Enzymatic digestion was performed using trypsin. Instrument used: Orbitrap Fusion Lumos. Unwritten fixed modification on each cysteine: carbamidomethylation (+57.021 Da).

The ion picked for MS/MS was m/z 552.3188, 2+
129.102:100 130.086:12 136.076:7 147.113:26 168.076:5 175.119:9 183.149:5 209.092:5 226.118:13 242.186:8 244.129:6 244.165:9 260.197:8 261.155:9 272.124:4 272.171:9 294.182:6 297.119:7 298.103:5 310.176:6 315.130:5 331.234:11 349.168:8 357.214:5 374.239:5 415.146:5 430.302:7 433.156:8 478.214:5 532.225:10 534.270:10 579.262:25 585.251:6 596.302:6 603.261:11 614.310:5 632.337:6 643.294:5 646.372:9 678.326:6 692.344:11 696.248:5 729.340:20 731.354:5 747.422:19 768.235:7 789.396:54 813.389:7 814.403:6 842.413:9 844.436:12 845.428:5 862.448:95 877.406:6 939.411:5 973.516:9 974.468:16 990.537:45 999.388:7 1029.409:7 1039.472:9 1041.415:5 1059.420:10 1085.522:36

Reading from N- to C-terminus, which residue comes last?
That is lysine (K).

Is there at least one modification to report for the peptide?
Nope.

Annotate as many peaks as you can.
147.113 y1
260.197 y2
331.234 y3
430.302 y4
646.372 y6
747.422 y7
862.448 y8
990.537 y9
242.186 b2
357.214 b3
844.436 b8
129.102 y1-H2O
130.086 y1-NH3
845.428 y8-NH3
973.516 y9-NH3
433.156 int. DTSE

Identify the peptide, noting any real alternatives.
- LKDTSEVALK: 0.99
Likely also present: QGEPLTESDK (2+, m/z 552.26): b3 315.130, y3 349.168, y4 478.214, y5 579.262, y6 692.344, y7 789.396